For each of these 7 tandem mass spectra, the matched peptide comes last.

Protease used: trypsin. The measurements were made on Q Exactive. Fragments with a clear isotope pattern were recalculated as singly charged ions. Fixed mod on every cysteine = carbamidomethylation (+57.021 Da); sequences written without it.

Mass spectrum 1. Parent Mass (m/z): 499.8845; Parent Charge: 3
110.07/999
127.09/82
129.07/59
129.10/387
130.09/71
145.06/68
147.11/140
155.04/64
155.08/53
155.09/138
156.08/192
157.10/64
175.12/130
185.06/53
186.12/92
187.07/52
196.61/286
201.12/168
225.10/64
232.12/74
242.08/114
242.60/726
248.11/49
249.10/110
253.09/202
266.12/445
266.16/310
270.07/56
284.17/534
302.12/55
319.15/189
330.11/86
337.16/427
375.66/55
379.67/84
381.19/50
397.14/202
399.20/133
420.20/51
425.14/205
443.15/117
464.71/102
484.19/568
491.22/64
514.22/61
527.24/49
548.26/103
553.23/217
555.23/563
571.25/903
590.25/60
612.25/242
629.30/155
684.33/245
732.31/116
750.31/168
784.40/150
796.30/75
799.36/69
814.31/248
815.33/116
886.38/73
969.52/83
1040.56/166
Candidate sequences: {"HQAM(ox)AGSDIGDDHK": "99%"}
Formula: C59H92N20O24S
Backbone bonds with an ion: 12 of 13
Precursor neutral mass: 1496.632 Da
Labelled peaks:
110.07/999 Imm-H
127.09/82 none
129.07/59 AG internal
129.10/387 y(1)-H2O
130.09/71 y(1)-NH3
145.06/68 GS internal
147.11/140 y(1)
155.04/64 none
155.08/53 none
155.09/138 none
156.08/192 none
157.10/64 none
175.12/130 none
185.06/53 none
186.12/92 none
187.07/52 none
196.61/286 none
201.12/168 none
225.10/64 DH-CO internal
232.12/74 none
242.08/114 none
242.60/726 b(4)++
248.11/49 b(2)-H2O
249.10/110 b(2)-NH3
253.09/202 DH internal
266.12/445 b(2)
266.16/310 y(2)-H2O
270.07/56 none
284.17/534 y(2)
302.12/55 none
319.15/189 b(3)-H2O
330.11/86 none
337.16/427 b(3)
375.66/55 none
379.67/84 none
381.19/50 y(3)-H2O
397.14/202 none
399.20/133 y(3)
420.20/51 b(4)-CH4SO
425.14/205 GDDH internal
443.15/117 none
464.71/102 none
484.19/568 b(4)
491.22/64 none
514.22/61 y(4)
527.24/49 a(5)
548.26/103 b(6)-CH4SO
553.23/217 y(5)-H2O
555.23/563 b(5)
571.25/903 y(5)
590.25/60 none
612.25/242 b(6)
629.30/155 none
684.33/245 y(6)
732.31/116 none
750.31/168 b(8)-CH4SO
784.40/150 none
796.30/75 b(8)-H2O
799.36/69 y(7)
814.31/248 b(8)
815.33/116 none
886.38/73 y(8)
969.52/83 none
1040.56/166 none

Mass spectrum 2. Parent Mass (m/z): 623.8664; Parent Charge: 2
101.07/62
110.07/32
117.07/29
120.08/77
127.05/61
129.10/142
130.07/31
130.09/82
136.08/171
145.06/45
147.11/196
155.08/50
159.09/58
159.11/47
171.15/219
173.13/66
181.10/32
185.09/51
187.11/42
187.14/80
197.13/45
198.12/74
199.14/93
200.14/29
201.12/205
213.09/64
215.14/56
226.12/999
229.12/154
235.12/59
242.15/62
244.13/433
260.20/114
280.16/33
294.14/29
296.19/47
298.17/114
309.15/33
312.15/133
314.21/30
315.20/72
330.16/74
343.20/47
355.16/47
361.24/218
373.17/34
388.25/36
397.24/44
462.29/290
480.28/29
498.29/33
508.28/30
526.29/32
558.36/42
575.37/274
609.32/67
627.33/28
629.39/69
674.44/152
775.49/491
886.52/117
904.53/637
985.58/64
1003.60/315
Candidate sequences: {"GSVVETVLTTLK": "99%"}
Formula: C55H99N13O19
Backbone bonds with an ion: 10 of 11
Precursor neutral mass: 1245.718 Da
Labelled peaks:
101.07/62 none
110.07/32 none
117.07/29 a(2)
120.08/77 none
127.05/61 b(2)-H2O
129.10/142 y(1)-H2O
130.07/31 none
130.09/82 y(1)-NH3
136.08/171 none
145.06/45 b(2)
147.11/196 y(1)
155.08/50 none
159.09/58 none
159.11/47 SV-CO internal
171.15/219 VV-CO internal
173.13/66 TV-CO internal
181.10/32 none
185.09/51 none
187.11/42 SV internal
187.14/80 LT-CO internal
197.13/45 LT-H2O internal
198.12/74 none
199.14/93 VV internal
200.14/29 none
201.12/205 TV internal
213.09/64 none
215.14/56 LT internal
226.12/999 b(3)-H2O
229.12/154 VE internal
235.12/59 none
242.15/62 none
244.13/433 b(3)
260.20/114 y(2)
280.16/33 none
294.14/29 none
296.19/47 TVL-H2O internal
298.17/114 none
309.15/33 none
312.15/133 VET-H2O internal
314.21/30 TVL internal
315.20/72 a(4)
330.16/74 VET internal
343.20/47 b(4)
355.16/47 none
361.24/218 y(3)
373.17/34 none
388.25/36 none
397.24/44 none
462.29/290 y(4)
480.28/29 none
498.29/33 none
508.28/30 none
526.29/32 none
558.36/42 none
575.37/274 y(5)
609.32/67 none
627.33/28 none
629.39/69 none
674.44/152 y(6)
775.49/491 y(7)
886.52/117 y(8)-H2O
904.53/637 y(8)
985.58/64 y(9)-H2O
1003.60/315 y(9)

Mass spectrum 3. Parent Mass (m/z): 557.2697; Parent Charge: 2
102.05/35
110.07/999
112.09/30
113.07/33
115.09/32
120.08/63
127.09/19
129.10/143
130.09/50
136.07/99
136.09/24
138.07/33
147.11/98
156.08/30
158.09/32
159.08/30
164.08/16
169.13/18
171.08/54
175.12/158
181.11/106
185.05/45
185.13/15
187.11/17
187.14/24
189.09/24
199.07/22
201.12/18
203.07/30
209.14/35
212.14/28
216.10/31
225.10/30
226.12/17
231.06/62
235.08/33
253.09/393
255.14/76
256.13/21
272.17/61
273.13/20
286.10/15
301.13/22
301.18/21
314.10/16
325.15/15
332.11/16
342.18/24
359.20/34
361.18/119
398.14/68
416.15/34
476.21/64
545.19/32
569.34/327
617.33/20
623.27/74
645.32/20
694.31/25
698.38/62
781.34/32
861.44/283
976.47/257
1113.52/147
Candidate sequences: {"HDYEPLSPR": "99%"}
Formula: C49H72N14O16
Backbone bonds with an ion: 7 of 8
Precursor neutral mass: 1112.525 Da
Labelled peaks:
102.05/35 Imm-E
110.07/999 Imm-H
112.09/30 Imm-R-NH3
113.07/33 none
115.09/32 none
120.08/63 none
127.09/19 none
129.10/143 none
130.09/50 none
136.07/99 Imm-Y
136.09/24 none
138.07/33 none
147.11/98 none
156.08/30 none
158.09/32 y(1)-NH3
159.08/30 none
164.08/16 none
169.13/18 none
171.08/54 none
175.12/158 y(1)
181.11/106 none
185.05/45 none
185.13/15 none
187.11/17 none
187.14/24 none
189.09/24 none
199.07/22 none
201.12/18 LS internal
203.07/30 none
209.14/35 none
212.14/28 none
216.10/31 none
225.10/30 a(2)
226.12/17 none
231.06/62 none
235.08/33 b(2)-H2O
253.09/393 b(2)
255.14/76 y(2)-NH3
256.13/21 none
272.17/61 y(2)
273.13/20 none
286.10/15 none
301.13/22 none
301.18/21 none
314.10/16 none
325.15/15 none
332.11/16 none
342.18/24 y(3)-NH3
359.20/34 y(3)
361.18/119 none
398.14/68 b(3)-H2O
416.15/34 b(3)
476.21/64 none
545.19/32 b(4)
569.34/327 y(5)
617.33/20 none
623.27/74 none
645.32/20 none
694.31/25 none
698.38/62 y(6)
781.34/32 none
861.44/283 y(7)
976.47/257 y(8)
1113.52/147 parent

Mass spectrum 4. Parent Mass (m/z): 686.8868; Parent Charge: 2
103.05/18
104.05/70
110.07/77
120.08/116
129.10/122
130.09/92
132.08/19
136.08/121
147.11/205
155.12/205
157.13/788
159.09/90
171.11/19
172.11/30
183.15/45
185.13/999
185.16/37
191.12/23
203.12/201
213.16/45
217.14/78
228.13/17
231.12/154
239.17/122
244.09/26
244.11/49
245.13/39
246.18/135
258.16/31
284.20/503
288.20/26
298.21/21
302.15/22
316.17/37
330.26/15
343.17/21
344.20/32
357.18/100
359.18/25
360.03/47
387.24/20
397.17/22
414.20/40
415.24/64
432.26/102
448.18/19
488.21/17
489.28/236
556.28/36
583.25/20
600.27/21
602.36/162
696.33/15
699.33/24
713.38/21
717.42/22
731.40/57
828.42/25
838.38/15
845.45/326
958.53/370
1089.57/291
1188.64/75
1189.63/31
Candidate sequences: {"ALVMLNELGWVK": "99%"}
Formula: C64H105N15O16S
Backbone bonds with an ion: 10 of 11
Precursor neutral mass: 1371.759 Da
Labelled peaks:
103.05/18 none
104.05/70 Imm-M
110.07/77 none
120.08/116 none
129.10/122 y(1)-H2O
130.09/92 y(1)-NH3
132.08/19 none
136.08/121 none
147.11/205 y(1)
155.12/205 none
157.13/788 a(2)
159.09/90 Imm-W
171.11/19 LG internal
172.11/30 none
183.15/45 none
185.13/999 b(2)
185.16/37 LV-CO internal
191.12/23 none
203.12/201 VM-CO internal
213.16/45 LV internal
217.14/78 ML-CO internal
228.13/17 LN internal
231.12/154 VM internal
239.17/122 none
244.09/26 none
244.11/49 GW internal
245.13/39 ML internal
246.18/135 y(2)
258.16/31 none
284.20/503 b(3)
288.20/26 none
298.21/21 none
302.15/22 none
316.17/37 none
330.26/15 none
343.17/21 none
344.20/32 LVM internal
357.18/100 none
359.18/25 none
360.03/47 none
387.24/20 none
397.17/22 none
414.20/40 NELG internal
415.24/64 b(4)
432.26/102 y(3)
448.18/19 none
488.21/17 none
489.28/236 y(4)
556.28/36 none
583.25/20 none
600.27/21 none
602.36/162 y(5)
696.33/15 none
699.33/24 none
713.38/21 none
717.42/22 none
731.40/57 y(6)
828.42/25 y(7)-NH3
838.38/15 none
845.45/326 y(7)
958.53/370 y(8)
1089.57/291 y(9)
1188.64/75 y(10)
1189.63/31 none

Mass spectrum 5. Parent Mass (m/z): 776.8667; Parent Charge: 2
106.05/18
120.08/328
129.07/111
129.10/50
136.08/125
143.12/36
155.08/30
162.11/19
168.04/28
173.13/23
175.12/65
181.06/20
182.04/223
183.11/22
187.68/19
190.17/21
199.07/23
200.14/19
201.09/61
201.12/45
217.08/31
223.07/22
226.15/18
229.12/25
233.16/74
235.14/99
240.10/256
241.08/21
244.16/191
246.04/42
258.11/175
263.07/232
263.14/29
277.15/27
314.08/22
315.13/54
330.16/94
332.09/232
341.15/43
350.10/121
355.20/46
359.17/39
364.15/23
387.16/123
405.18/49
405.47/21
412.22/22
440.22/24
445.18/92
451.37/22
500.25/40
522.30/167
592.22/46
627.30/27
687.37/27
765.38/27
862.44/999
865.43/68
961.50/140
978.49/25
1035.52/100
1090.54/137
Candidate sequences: {"DM(ox)SLEVPGADVFTR": "99%"}
Formula: C66H105N17O24S
Backbone bonds with an ion: 8 of 13
Precursor neutral mass: 1551.719 Da
Labelled peaks:
106.05/18 none
120.08/328 Imm-F
129.07/111 GA internal
129.10/50 none
136.08/125 none
143.12/36 none
155.08/30 PG internal
162.11/19 none
168.04/28 none
173.13/23 SL-CO internal
175.12/65 y(1)
181.06/20 none
182.04/223 none
183.11/22 SL-H2O internal
187.68/19 none
190.17/21 none
199.07/23 b(2)-CH4SO
200.14/19 none
201.09/61 none
201.12/45 SL internal
217.08/31 none
223.07/22 none
226.15/18 none
229.12/25 EV internal
233.16/74 none
235.14/99 none
240.10/256 none
241.08/21 none
244.16/191 none
246.04/42 none
258.11/175 none
263.07/232 b(2)
263.14/29 none
277.15/27 none
314.08/22 none
315.13/54 none
330.16/94 SLE internal
332.09/232 b(3)-H2O
341.15/43 PGAD internal
350.10/121 b(3)
355.20/46 none
359.17/39 none
364.15/23 none
387.16/123 none
405.18/49 none
405.47/21 none
412.22/22 none
440.22/24 none
445.18/92 b(4)-H2O
451.37/22 none
500.25/40 none
522.30/167 y(4)
592.22/46 b(5)
627.30/27 b(6)-CH4SO
687.37/27 none
765.38/27 y(7)
862.44/999 y(8)
865.43/68 none
961.50/140 y(9)
978.49/25 none
1035.52/100 none
1090.54/137 y(10)

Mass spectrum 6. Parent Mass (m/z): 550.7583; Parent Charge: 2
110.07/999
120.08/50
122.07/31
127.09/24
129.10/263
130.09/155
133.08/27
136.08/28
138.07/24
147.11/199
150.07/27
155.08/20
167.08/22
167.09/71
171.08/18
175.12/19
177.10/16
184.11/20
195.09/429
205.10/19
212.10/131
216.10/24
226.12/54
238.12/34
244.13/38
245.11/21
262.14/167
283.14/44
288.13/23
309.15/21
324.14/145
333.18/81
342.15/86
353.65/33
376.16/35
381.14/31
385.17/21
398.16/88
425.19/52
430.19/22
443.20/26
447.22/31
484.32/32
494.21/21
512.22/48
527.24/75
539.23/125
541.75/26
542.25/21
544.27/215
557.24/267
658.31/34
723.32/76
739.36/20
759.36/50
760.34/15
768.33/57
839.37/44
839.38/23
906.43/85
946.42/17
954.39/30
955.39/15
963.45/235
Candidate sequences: {"HGFTNPNADK": "99%"}
Formula: C47H69N15O16
Backbone bonds with an ion: 9 of 9
Precursor neutral mass: 1099.502 Da
Labelled peaks:
110.07/999 Imm-H
120.08/50 Imm-F
122.07/31 none
127.09/24 none
129.10/263 y(1)-H2O
130.09/155 y(1)-NH3
133.08/27 none
136.08/28 none
138.07/24 none
147.11/199 y(1)
150.07/27 none
155.08/20 none
167.08/22 none
167.09/71 a(2)
171.08/18 none
175.12/19 none
177.10/16 GF-CO internal
184.11/20 NP-CO internal
195.09/429 b(2)
205.10/19 GF internal
212.10/131 NP internal
216.10/24 TN internal
226.12/54 none
238.12/34 none
244.13/38 y(2)-H2O
245.11/21 y(2)-NH3
262.14/167 y(2)
283.14/44 PNA internal
288.13/23 none
309.15/21 none
324.14/145 b(3)-H2O
333.18/81 y(3)
342.15/86 b(3)
353.65/33 none
376.16/35 b(7)-NH3++
381.14/31 none
385.17/21 none
398.16/88 PNAD internal
425.19/52 b(4)-H2O
430.19/22 y(4)-NH3
443.20/26 b(4)
447.22/31 y(4)
484.32/32 none
494.21/21 none
512.22/48 none
527.24/75 y(5)-NH3
539.23/125 b(5)-H2O
541.75/26 parent-H2O++
542.25/21 parent-NH3++
544.27/215 y(5)
557.24/267 b(5)
658.31/34 y(6)
723.32/76 none
739.36/20 none
759.36/50 y(7)
760.34/15 none
768.33/57 b(7)
839.37/44 none
839.38/23 b(8)
906.43/85 y(8)
946.42/17 y(9)-NH3
954.39/30 b(9)
955.39/15 none
963.45/235 y(9)

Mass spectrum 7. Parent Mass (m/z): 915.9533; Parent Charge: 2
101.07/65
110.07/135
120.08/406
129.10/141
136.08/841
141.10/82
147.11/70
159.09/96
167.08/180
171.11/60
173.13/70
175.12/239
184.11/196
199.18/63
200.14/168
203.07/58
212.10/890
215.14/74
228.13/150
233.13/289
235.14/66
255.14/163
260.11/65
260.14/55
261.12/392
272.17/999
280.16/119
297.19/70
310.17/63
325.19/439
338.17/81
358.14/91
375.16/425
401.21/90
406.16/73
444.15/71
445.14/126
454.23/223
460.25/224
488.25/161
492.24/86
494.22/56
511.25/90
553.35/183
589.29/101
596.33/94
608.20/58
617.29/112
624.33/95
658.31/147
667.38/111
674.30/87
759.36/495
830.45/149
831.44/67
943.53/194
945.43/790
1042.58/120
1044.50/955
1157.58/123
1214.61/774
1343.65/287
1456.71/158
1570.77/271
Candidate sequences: {"YPNLEGIVWTQEEPR": "99%"}
Formula: C83H123N21O26
Backbone bonds with an ion: 12 of 14
Precursor neutral mass: 1829.892 Da
Labelled peaks:
101.07/65 Imm-Q
110.07/135 none
120.08/406 none
129.10/141 none
136.08/841 Imm-Y
141.10/82 none
147.11/70 none
159.09/96 Imm-W
167.08/180 none
171.11/60 GI internal
173.13/70 none
175.12/239 y(1)
184.11/196 PN-CO internal
199.18/63 none
200.14/168 NL-CO internal
203.07/58 none
212.10/890 PN internal
215.14/74 none
228.13/150 NL internal
233.13/289 a(2)
235.14/66 none
255.14/163 y(2)-NH3
260.11/65 none
260.14/55 none
261.12/392 b(2)
272.17/999 y(2)
280.16/119 none
297.19/70 none
310.17/63 none
325.19/439 PNL internal
338.17/81 none
358.14/91 b(3)-NH3
375.16/425 b(3)
401.21/90 y(3)
406.16/73 none
444.15/71 none
445.14/126 none
454.23/223 PNLE internal
460.25/224 a(4)
488.25/161 b(4)
492.24/86 none
494.22/56 none
511.25/90 PNLEG internal
553.35/183 none
589.29/101 a(5)
596.33/94 none
608.20/58 none
617.29/112 b(5)
624.33/95 PNLEGI internal
658.31/147 y(5)
667.38/111 none
674.30/87 b(6)
759.36/495 y(6)
830.45/149 none
831.44/67 none
943.53/194 none
945.43/790 y(7)
1042.58/120 none
1044.50/955 y(8)
1157.58/123 y(9)
1214.61/774 y(10)
1343.65/287 y(11)
1456.71/158 y(12)
1570.77/271 y(13)